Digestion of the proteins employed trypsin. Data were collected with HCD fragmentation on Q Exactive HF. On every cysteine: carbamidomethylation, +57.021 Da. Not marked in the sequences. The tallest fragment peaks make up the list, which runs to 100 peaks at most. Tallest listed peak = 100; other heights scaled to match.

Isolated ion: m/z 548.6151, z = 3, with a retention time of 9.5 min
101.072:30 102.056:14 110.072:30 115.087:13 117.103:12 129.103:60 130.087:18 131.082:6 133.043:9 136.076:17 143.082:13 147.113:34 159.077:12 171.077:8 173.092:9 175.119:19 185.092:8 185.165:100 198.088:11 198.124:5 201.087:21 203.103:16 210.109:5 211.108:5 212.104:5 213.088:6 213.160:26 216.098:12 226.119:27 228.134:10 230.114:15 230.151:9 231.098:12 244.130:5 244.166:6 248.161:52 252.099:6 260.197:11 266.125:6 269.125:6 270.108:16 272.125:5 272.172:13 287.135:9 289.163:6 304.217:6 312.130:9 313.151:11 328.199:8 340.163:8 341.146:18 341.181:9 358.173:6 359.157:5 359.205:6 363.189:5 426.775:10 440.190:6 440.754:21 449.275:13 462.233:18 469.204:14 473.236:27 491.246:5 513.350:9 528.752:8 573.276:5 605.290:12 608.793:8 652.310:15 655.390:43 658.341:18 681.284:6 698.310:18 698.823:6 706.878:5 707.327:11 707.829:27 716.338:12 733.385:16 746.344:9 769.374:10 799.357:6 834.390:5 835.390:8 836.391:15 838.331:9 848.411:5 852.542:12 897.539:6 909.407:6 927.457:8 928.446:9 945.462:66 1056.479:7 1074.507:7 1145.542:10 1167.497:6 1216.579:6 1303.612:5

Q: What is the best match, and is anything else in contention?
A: IVQSAAEPDKNQDTK
Certainty: 0.99

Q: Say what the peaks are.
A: imm(Q) at 101.072; imm(E) at 102.056; y(1)-H2O at 129.103; y(1)-NH3 at 130.087; y(1) at 147.113; y(3)-H2O²⁺ at 173.092; a(2) at 185.165; int. SAA-H2O at 212.104; b(2) at 213.160; int. SAA at 230.114; y(2)-H2O at 230.151; y(2) at 248.161; int. QSA-H2O at 269.125; int. AAE at 272.125; int. QSA at 287.135; int. PDK at 341.181; int. DKN at 358.173; int. SAAE at 359.157; y(3) at 363.189; y(8)²⁺ at 473.236; y(4) at 491.246; y(9)-H2O²⁺ at 528.752; y(10)²⁺ at 573.276; y(5) at 605.290; y(11)²⁺ at 608.793; y(12)²⁺ at 652.310; int. PDKNQD at 698.310; y(13)-NH3²⁺ at 707.829; y(13)²⁺ at 716.338; y(6) at 733.385; y(7) at 848.411; y(8)-H2O at 927.457; y(8)-NH3 at 928.446; y(8) at 945.462; y(9) at 1074.507; y(10) at 1145.542; y(11) at 1216.579; y(12) at 1303.612

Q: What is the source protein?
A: Phospholipase D3-like (LOC116287953, A0A6P8H4Z5, Actinia tenebrosa), residues 171 to 185.

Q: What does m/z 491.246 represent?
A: m/z 491.246: y(4), the last 4 residues (QDTK), charge 1+.

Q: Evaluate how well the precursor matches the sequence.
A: m/z calculated: 548.6127. Resulting error: +4.4 ppm.